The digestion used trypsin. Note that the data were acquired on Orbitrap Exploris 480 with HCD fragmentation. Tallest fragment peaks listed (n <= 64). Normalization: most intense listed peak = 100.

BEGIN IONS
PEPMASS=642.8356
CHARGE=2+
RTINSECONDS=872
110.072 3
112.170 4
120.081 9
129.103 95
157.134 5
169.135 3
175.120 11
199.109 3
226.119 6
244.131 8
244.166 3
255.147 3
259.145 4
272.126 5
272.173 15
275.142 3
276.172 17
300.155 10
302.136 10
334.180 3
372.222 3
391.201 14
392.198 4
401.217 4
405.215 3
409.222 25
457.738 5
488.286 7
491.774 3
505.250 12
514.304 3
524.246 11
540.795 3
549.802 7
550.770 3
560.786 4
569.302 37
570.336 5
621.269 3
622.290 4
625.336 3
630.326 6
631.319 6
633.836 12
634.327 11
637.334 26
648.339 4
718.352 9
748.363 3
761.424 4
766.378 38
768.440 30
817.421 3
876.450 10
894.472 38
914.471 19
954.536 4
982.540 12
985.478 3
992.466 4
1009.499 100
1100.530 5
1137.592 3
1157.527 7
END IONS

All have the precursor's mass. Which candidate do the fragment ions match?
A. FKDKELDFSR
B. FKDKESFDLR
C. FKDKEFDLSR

Pick A, FKDKELDFSR.

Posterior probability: 99%
Interpreted peaks:
ion	m/z
imm(F)	120.081
y1	175.120
int KD	244.131
b2-NH3	259.145
b2	276.172
b3	391.201
y3-NH3	392.198
y3	409.222
y8++	505.250
y4	524.246
y9-NH3++	560.786
y9++	569.302
b5-H2O	630.326
parent-H2O++	633.836
parent-NH3++	634.327
y5	637.334
b5	648.339
y6-H2O	748.363
b6	761.424
y6	766.378
b7	876.450
y7	894.472
y8-NH3	992.466
y8	1009.499
y9	1137.592